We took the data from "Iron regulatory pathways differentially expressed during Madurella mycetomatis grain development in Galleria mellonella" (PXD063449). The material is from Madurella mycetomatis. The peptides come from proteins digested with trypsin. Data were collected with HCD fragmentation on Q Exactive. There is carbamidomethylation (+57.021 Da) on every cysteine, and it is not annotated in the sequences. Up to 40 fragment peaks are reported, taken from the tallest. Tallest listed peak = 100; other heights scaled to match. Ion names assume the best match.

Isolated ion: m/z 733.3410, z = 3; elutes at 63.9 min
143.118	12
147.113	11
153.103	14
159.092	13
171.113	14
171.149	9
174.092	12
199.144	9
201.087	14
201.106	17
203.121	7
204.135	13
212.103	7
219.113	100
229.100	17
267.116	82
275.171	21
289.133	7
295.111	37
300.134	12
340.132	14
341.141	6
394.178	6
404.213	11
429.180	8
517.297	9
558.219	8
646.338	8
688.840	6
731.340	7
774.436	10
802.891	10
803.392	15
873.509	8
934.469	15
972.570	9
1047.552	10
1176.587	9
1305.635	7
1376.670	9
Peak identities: [(147.11, "y1+"), (204.14, "y2+"), (275.17, "y3+"), (404.21, "y4+"), (517.30, "y5+"), (646.34, "y6+"), (774.44, "y7+"), (934.47, "y8+"), (1047.55, "y9+"), (1176.59, "y10+"), (1305.64, "y11+"), (1376.67, "y12+"), (688.84, "y12++"), (802.89, "y14++"), (295.11, "b2+"), (394.18, "b3+"), (267.12, "a2+"), (143.12, "int. VA-CO"), (171.11, "int. VA"), (201.09, "int. AE"), (201.11, "int. PM-CO"), (229.10, "int. PM"), (289.13, "int. CK"), (429.18, "int. AEPM"), (558.22, "int. PMAEE"), (803.39, "y14++ isotope")]
First choice: YMVAEPMAEELCKEIEAGK (near certain, 99%)
Modified residues: only the fixed ones; Monoisotopic mass: 2197.0105 Da; Mass error: -4.2 ppm; Share of listed intensity explained: 63%; Cleavages seen: 15 of 18; Species: Madurella mycetomatis; Observed mass: 2197.001 Da